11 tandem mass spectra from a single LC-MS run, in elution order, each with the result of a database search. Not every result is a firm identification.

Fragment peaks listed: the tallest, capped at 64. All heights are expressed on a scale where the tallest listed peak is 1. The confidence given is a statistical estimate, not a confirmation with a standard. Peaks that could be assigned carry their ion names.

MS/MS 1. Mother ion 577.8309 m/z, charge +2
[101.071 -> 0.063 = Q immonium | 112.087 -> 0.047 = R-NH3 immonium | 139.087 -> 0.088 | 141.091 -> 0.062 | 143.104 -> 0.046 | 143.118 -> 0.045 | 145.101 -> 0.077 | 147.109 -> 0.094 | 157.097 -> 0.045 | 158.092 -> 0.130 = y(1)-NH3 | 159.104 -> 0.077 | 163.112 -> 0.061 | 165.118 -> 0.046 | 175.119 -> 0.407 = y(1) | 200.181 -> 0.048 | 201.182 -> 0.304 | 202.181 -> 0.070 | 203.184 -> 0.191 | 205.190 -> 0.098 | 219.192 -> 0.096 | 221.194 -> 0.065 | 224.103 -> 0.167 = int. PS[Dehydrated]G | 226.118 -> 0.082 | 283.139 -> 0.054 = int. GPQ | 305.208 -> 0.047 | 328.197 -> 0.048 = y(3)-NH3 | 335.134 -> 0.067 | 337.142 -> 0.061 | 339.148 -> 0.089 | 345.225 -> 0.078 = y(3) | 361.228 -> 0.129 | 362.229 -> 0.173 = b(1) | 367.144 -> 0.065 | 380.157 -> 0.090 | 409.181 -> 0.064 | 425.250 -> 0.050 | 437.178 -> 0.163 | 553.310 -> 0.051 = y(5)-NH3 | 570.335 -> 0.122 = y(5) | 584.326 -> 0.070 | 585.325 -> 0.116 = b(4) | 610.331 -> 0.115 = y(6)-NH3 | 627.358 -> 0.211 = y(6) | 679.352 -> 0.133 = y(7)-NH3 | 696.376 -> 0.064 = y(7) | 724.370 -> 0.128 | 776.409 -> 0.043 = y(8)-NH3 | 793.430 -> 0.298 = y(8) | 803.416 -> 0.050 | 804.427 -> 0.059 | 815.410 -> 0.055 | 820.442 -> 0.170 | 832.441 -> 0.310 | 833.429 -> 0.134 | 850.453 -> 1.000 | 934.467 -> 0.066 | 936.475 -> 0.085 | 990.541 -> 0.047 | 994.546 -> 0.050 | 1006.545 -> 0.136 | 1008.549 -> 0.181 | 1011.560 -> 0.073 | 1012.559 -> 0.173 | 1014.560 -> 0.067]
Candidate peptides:
  [iTRAQ8plex]-GPS[Dehydrated]GPQGIR | highly likely, 90%
Formula: C43[13C]7H83N16[15N]O14
Mass error: -3.3 ppm
Precursor neutral mass: 1153.647 Da

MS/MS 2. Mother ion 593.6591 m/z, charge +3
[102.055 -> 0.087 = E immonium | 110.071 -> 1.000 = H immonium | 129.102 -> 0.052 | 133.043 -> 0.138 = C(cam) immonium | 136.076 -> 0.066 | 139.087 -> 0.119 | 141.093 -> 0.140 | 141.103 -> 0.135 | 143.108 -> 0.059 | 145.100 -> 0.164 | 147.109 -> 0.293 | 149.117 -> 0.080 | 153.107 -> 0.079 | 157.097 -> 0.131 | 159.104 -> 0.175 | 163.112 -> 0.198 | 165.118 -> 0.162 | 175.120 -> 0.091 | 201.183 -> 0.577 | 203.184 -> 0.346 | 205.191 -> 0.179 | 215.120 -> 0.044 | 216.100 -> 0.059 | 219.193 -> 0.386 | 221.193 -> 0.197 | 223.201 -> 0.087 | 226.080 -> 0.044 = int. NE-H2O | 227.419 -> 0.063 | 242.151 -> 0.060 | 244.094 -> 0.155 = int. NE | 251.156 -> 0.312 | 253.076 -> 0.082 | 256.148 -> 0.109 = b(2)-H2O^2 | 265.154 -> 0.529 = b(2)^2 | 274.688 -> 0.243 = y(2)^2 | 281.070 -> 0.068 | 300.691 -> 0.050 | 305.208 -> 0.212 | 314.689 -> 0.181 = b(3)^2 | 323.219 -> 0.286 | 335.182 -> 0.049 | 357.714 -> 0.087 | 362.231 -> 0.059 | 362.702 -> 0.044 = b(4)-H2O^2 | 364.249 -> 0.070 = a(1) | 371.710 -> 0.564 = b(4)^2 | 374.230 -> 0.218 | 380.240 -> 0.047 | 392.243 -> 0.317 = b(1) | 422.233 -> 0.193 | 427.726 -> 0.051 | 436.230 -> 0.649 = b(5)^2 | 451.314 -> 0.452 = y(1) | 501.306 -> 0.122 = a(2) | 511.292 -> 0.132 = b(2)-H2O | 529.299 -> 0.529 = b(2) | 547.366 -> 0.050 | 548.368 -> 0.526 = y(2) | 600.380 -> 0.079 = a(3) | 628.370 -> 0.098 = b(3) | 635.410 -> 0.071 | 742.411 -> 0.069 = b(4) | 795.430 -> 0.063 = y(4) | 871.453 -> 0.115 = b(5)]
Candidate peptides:
  [iTRAQ8plex]-SHVNELC[Carbamidomethyl]SPK[iTRAQ8plex] | almost certain, 99%
Formula: C62[13C]14H127N21[15N]2O23S
Mass error: -2.9 ppm
From protein: Uncharacterized protein (LOC102189753, A0A452FKE5)
Precursor neutral mass: 1777.955 Da

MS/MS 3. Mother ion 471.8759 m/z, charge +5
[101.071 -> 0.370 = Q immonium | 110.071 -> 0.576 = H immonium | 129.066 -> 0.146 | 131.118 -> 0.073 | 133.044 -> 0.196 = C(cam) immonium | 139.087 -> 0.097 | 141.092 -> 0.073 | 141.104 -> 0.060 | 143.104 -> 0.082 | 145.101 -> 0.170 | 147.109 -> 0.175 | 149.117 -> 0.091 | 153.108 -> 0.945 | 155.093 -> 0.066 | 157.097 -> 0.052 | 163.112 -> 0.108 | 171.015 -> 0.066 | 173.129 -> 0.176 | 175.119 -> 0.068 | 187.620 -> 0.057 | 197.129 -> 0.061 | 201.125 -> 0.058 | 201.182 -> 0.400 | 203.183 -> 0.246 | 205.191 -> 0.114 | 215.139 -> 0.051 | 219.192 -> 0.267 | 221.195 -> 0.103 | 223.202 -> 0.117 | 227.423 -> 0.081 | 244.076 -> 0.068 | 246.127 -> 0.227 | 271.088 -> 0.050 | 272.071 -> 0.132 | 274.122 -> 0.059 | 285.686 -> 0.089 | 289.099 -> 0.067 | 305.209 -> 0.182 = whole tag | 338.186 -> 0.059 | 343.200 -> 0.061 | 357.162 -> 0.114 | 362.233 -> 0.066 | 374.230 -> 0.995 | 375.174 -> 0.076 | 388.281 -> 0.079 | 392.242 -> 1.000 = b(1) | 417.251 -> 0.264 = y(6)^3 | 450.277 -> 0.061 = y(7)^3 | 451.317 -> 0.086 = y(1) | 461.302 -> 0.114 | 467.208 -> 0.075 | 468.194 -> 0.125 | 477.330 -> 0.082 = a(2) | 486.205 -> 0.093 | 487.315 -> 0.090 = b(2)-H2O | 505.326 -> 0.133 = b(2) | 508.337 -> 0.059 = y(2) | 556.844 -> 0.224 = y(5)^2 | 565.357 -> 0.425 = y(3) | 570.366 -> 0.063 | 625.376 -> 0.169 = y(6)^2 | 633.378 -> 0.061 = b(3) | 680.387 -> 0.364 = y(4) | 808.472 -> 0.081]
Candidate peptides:
  [iTRAQ8plex]-SIQC[Carbamidomethyl]LTVHK[iTRAQ8plex]N[Deamidated]GGK[iTRAQ8plex] | almost certain, 99%
Formula: C81[13C]21H175N28[15N]3O29S
Mass error: -3.3 ppm
Precursor neutral mass: 2354.343 Da

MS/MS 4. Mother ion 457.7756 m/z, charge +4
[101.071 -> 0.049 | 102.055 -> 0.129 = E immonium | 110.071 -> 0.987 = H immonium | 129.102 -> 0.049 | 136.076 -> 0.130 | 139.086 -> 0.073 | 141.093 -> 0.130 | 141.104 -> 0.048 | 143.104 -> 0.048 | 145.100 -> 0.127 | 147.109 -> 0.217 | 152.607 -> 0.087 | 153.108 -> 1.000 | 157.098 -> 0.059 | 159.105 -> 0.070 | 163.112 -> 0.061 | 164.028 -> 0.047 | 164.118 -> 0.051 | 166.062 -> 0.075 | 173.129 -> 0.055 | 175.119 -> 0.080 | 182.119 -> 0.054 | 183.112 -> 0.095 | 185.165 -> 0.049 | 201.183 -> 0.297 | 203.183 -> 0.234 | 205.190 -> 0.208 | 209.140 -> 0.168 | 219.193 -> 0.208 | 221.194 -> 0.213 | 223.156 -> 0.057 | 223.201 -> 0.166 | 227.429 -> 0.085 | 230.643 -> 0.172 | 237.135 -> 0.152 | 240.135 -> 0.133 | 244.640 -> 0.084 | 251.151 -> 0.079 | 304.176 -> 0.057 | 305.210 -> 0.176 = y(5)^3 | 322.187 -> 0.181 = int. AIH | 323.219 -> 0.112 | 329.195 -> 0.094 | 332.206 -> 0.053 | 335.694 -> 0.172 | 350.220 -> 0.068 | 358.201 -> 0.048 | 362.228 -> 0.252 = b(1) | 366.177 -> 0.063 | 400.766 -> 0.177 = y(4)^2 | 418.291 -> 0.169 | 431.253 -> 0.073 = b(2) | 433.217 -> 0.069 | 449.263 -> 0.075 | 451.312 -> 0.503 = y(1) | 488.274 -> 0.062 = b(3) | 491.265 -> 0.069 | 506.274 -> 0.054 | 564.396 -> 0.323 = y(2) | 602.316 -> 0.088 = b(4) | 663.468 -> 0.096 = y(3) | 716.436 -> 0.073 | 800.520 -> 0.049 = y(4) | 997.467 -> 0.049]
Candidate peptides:
  [iTRAQ8plex]-GS[Dehydrated]GNLEAIHVIK[iTRAQ8plex] | more likely than not, 75%
Precursor neutral mass: 1827.073 Da

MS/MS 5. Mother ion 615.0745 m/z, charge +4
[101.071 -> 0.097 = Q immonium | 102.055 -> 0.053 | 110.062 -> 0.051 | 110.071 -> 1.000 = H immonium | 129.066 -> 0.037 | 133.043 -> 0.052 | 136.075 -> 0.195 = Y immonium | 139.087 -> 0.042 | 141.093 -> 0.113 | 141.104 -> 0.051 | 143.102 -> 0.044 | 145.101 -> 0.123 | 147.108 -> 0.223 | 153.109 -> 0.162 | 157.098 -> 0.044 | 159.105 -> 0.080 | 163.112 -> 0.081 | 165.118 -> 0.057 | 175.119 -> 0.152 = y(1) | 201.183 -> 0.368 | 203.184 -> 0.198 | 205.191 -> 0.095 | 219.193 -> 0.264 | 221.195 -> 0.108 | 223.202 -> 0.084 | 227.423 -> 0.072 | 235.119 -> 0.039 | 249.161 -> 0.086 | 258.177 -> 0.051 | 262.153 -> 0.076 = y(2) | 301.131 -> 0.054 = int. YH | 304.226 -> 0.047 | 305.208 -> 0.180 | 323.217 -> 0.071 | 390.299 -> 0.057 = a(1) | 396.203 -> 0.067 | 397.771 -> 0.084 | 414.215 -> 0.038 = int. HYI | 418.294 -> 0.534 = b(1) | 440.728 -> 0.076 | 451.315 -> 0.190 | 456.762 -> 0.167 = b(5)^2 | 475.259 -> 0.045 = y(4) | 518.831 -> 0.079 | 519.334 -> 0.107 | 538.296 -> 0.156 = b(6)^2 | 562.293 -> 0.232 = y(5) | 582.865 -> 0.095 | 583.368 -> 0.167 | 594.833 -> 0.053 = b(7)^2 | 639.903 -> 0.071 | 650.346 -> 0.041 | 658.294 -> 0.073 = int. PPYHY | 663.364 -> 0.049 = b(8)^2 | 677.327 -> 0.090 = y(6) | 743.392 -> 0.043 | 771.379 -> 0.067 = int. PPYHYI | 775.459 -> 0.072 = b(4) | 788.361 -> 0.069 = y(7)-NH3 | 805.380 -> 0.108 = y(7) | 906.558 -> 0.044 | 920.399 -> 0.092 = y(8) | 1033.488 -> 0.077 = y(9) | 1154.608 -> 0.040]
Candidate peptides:
  [iTRAQ8plex]-IPPYHYIHVLDQN[Deamidated]SNVSR | almost certain, 98%
Formula: C104[13C]7H169N30[15N]O32
Mass error: -2.7 ppm
From protein: Major vault protein (MVP, A0A452DVK6)
Precursor neutral mass: 2456.269 Da

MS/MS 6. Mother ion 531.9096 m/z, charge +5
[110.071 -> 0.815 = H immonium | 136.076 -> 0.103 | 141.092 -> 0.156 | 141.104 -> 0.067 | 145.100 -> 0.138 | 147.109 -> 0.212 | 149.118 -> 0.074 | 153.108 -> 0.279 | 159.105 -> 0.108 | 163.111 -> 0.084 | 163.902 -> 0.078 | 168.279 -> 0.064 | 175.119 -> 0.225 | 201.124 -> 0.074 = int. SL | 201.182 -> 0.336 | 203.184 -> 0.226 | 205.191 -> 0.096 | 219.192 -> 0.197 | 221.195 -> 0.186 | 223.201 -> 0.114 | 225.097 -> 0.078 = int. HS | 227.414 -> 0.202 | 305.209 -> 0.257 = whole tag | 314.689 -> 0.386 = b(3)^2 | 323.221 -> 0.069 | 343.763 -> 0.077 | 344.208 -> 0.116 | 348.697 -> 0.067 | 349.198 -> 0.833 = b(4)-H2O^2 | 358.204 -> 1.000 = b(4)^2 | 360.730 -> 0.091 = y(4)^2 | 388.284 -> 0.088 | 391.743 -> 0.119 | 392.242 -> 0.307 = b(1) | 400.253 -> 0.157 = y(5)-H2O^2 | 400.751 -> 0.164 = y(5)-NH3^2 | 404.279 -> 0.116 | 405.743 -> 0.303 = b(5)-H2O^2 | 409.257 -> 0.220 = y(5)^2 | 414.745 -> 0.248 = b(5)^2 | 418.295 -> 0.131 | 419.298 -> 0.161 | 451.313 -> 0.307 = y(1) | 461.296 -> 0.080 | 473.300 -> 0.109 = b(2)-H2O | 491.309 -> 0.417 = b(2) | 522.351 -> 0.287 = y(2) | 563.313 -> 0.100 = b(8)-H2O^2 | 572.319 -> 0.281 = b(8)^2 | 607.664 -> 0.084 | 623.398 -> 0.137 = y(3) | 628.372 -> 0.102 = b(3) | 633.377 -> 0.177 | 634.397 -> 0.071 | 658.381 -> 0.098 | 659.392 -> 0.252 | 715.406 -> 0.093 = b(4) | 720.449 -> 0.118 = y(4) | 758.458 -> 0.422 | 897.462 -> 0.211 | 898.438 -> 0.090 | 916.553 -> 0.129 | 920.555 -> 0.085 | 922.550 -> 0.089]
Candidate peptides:
  [iTRAQ8plex]-SVHSLISDFK[iTRAQ8plex]DPPTAK[iTRAQ8plex] selected as M+1 | almost certain, 99%
Formula: C99[13C]21H196N29[15N]3O34
Precursor neutral mass: 2654.512 Da (M+1 peak)

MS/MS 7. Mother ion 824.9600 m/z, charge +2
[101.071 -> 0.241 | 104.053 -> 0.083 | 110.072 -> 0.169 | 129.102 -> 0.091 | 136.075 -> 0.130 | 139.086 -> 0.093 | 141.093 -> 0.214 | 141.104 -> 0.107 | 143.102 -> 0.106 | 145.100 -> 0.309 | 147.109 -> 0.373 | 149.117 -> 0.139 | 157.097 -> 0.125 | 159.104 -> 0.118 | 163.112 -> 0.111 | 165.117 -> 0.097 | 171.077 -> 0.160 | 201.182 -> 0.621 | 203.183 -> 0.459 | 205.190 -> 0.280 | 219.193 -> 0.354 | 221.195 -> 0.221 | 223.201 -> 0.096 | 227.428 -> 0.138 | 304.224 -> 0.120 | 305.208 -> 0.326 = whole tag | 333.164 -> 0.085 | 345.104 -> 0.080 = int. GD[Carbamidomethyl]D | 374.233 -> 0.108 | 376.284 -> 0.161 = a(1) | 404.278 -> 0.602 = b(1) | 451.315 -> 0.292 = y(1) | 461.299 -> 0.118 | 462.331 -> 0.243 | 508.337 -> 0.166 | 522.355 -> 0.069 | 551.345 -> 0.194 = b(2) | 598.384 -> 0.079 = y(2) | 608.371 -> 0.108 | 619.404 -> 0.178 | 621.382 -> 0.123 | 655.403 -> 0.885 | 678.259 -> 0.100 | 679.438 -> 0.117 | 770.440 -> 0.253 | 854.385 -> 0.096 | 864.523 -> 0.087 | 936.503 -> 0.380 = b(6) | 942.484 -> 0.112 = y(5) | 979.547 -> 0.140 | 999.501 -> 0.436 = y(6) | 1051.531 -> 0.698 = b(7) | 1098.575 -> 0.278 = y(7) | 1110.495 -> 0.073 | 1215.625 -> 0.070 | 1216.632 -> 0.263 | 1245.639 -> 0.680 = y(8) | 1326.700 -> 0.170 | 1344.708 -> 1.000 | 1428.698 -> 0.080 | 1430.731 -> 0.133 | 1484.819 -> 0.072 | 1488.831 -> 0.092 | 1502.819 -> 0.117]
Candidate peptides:
  [iTRAQ8plex]-VFVGGD[Carbamidomethyl]DFK[iTRAQ8plex] | about even, 45%
  [iTRAQ8plex]-VFVGGDD[Carbamidomethyl]FK[iTRAQ8plex] | less likely, 30%
The doubt is over which residue is modified.
Precursor neutral mass: 1647.905 Da

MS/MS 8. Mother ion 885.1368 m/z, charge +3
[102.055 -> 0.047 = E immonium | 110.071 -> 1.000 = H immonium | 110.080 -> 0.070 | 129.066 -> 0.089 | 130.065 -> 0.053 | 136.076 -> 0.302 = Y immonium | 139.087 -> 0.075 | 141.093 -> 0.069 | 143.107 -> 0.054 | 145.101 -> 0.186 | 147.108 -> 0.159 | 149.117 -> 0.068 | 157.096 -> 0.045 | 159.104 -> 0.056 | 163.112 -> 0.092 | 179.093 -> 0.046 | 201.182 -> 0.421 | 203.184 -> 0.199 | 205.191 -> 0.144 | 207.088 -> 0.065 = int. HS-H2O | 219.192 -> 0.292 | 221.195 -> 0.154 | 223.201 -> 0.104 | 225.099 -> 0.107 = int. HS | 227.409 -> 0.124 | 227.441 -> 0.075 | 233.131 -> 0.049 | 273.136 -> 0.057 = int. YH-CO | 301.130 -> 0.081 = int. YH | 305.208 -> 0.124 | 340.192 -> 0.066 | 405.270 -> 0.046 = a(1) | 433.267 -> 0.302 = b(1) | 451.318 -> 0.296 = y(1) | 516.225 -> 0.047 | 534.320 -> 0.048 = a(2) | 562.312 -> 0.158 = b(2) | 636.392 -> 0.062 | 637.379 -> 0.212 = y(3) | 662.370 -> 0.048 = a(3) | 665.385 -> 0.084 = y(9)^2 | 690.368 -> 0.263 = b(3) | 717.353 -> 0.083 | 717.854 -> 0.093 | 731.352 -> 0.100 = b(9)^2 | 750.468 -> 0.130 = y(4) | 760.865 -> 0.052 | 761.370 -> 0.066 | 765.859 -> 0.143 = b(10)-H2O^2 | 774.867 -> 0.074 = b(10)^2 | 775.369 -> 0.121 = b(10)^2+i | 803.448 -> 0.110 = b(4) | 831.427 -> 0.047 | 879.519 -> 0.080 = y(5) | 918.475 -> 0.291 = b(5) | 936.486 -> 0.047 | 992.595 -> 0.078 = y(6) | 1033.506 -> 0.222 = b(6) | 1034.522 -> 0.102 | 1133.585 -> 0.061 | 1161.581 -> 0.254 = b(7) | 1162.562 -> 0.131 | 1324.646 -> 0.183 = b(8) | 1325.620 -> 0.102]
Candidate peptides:
  [iTRAQ8plex]-QEQIDN[Deamidated]QYHSLLELGEK[iTRAQ8plex] | almost certain, 98%
Formula: C102[13C]14H185N29[15N]2O39
Mass error: +1.1 ppm
Precursor neutral mass: 2652.389 Da

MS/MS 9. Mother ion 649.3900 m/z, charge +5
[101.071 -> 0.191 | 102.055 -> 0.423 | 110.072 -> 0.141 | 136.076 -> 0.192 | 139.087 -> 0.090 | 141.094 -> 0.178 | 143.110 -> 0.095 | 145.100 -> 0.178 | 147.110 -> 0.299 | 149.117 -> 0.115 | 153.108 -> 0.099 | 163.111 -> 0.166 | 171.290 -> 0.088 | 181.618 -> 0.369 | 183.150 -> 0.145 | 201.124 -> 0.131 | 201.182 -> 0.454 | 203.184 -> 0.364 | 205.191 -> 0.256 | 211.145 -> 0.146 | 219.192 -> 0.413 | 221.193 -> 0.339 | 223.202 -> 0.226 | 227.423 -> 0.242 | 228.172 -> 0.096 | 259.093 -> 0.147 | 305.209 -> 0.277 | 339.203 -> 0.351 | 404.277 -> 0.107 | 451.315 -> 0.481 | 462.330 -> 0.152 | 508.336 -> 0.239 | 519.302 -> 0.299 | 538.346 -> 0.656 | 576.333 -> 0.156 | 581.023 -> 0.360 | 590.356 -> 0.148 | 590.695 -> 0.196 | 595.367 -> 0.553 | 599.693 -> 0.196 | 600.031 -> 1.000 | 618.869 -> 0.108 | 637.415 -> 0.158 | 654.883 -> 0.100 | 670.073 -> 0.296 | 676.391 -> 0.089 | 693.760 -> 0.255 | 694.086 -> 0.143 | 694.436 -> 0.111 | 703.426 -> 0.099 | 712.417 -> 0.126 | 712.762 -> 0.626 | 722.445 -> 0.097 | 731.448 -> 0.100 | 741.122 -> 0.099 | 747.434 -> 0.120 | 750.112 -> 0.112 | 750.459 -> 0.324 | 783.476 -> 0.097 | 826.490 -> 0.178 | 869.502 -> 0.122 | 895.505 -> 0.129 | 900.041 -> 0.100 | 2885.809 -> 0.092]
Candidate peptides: unassigned
Precursor neutral mass: 3241.914 Da

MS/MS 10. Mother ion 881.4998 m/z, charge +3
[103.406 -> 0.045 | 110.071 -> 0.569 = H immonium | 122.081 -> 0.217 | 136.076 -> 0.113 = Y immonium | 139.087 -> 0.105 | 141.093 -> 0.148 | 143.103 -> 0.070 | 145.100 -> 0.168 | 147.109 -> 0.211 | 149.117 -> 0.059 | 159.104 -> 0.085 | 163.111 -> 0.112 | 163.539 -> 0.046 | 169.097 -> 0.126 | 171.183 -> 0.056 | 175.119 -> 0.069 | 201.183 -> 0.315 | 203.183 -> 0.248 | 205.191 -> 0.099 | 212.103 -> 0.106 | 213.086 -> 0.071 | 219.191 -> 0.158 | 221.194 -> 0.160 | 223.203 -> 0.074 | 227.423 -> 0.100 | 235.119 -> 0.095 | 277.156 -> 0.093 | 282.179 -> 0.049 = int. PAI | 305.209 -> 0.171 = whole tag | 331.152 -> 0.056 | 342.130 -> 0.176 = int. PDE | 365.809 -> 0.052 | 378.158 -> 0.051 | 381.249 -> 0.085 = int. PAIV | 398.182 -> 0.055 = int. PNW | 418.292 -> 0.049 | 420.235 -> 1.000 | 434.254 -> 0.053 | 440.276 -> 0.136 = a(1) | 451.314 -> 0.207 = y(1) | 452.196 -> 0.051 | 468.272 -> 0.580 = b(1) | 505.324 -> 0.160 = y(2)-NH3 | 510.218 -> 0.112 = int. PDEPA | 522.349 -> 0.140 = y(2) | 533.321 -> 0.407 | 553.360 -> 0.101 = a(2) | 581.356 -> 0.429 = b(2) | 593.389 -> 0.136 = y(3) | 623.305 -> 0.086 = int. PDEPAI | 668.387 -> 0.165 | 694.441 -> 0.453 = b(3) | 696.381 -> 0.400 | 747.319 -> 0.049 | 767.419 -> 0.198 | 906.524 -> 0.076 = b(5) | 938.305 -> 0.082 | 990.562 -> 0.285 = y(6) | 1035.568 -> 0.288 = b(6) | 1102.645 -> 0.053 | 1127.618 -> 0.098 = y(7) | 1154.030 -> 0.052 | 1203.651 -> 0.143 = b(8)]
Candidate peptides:
  [iTRAQ8plex]-YILPDEPAIVVHPNWAAK[iTRAQ8plex] selected as M+1 | almost certain, 99%
Formula: C111[13C]14H193N29[15N]2O31
Precursor neutral mass: 2641.478 Da (M+1 peak)

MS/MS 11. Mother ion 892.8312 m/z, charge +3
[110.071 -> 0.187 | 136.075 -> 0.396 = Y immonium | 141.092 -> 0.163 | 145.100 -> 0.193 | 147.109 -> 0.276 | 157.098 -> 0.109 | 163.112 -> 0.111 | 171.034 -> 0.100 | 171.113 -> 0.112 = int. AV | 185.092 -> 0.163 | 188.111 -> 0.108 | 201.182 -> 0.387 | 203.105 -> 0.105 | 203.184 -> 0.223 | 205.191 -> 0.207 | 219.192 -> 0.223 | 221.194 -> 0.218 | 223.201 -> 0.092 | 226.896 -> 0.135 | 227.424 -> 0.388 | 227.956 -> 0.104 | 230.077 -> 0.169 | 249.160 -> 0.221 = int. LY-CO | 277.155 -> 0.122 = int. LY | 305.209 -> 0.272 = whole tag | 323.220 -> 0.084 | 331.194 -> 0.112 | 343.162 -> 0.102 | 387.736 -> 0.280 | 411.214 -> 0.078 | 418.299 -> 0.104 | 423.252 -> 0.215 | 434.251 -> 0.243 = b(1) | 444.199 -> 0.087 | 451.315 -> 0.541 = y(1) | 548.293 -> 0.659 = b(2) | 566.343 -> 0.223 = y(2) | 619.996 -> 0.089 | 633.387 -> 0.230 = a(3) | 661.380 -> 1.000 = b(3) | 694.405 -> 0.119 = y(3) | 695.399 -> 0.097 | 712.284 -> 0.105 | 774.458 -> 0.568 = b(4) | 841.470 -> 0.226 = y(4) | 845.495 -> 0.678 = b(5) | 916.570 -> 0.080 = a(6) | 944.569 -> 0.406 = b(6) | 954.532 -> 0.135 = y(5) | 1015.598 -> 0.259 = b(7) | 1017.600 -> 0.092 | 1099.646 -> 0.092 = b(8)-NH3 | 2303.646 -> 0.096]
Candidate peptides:
  [iTRAQ8plex]-ENIIAVATTNNLYIFQDK[iTRAQ8plex] selected as M+1 | highly likely, 85%
  [iTRAQ8plex]-ENIIAVATTNN[Deamidated]LYIFQDK[iTRAQ8plex] | less likely, 5%
  [iTRAQ8plex]-ENIIAVATTN[Deamidated]NLYIFQDK[iTRAQ8plex] | less likely, 5%
Either deamidation, or the instrument picked a heavier isotope.
Formula: C107[13C]14H195N29[15N]2O36
From protein: Serine/threonine-protein phosphatase 2A 55 kDa regulatory subunit B (PPP2R2A, A0A8C2RU48)
Precursor neutral mass: 2675.472 Da (M+1 peak)

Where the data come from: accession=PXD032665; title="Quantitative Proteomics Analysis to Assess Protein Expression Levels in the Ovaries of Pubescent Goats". The sample originates from Capra hircus. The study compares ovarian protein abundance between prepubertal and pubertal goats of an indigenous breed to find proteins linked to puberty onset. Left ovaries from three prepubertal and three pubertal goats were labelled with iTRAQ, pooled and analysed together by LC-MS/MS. Recorded for this sample: strain: Anhui white goat; material: ovary; itraq mix: prepubertal and pubertal ovaries. Enzymatic digestion was performed using trypsin. Measurements were performed with Q Exactive HF as the instrument.